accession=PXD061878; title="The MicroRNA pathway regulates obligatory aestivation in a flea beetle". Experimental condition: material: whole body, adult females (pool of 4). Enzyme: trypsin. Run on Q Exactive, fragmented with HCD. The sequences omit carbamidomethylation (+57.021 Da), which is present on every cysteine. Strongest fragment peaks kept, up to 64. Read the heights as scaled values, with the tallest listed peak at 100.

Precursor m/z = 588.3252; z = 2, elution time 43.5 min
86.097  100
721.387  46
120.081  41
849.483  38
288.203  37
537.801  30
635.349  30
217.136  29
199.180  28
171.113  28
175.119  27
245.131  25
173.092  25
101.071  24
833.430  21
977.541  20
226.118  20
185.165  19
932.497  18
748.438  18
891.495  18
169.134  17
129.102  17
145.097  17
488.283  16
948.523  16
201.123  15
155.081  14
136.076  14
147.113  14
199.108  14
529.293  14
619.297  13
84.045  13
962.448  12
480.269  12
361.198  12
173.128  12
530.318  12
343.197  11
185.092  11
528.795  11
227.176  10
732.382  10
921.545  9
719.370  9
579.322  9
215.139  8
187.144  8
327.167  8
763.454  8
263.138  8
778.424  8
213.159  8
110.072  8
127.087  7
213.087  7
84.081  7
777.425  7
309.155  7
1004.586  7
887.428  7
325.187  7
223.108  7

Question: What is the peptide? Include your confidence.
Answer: TPQTLFALER (confidence 0.99)

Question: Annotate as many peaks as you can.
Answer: immonium E-H2O = 84.045; immonium L/I = 86.097; immonium Q = 101.071; immonium F = 120.081; a2 = 171.113; y1 = 175.119; b2 = 199.108; b3-H2O = 309.155; int. QTL-H2O = 325.187; b3 = 327.167; int. QTL = 343.197; y8-H2O(2+) = 480.269; y4 = 488.283; y9-H2O(2+) = 528.795; y9-NH3(2+) = 529.293; y9(2+) = 537.801; precursor-H2O(2+) = 579.322; y5 = 635.349; y6 = 748.438; y7 = 849.483; y8 = 977.541

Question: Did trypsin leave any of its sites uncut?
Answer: Zero missed sites.

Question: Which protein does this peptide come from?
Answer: Myosin motor domain-containing protein (PSYICH_LOCUS5117, A0A9P0G6Y3), residues 43 to 52.

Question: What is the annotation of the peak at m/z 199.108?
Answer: The peak at m/z 199.108 is assigned to b2, which represents the first 2 residues (TP), charge 1+.